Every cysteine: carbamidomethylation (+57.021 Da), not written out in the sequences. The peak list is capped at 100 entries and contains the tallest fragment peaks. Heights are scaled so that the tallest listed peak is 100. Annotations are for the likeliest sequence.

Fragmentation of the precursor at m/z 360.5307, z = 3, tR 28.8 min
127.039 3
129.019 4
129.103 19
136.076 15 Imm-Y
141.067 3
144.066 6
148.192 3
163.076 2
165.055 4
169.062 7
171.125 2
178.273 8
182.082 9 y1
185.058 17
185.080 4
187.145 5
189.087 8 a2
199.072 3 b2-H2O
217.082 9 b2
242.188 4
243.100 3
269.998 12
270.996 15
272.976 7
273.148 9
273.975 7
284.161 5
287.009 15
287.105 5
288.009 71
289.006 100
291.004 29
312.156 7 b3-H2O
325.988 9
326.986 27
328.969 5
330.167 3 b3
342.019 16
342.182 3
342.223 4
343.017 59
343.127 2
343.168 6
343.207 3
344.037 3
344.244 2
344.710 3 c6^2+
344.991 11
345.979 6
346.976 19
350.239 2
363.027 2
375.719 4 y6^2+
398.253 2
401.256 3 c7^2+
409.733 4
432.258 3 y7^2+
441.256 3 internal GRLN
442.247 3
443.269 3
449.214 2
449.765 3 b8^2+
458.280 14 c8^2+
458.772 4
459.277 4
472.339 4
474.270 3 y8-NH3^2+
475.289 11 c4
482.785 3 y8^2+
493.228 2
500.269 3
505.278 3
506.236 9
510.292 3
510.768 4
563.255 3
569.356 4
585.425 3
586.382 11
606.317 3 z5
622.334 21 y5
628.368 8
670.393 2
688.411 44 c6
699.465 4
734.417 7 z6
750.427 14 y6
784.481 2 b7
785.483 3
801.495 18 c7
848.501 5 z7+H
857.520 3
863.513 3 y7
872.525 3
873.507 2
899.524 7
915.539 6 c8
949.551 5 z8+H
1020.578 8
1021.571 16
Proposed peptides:
  DTIKGRLNY | 0.90
Error: -6.3 ppm | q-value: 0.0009 | Protein: Cytoplasmic polyadenylation element-binding protein 4 (CPEB4, Q17RY0) | Position in protein: 399-407

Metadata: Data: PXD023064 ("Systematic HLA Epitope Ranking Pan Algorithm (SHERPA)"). This one is from Homo sapiens. No digest: the peptides were measured without adding a protease. Instrument: Orbitrap Fusion Lumos (fragmentation by EThcD).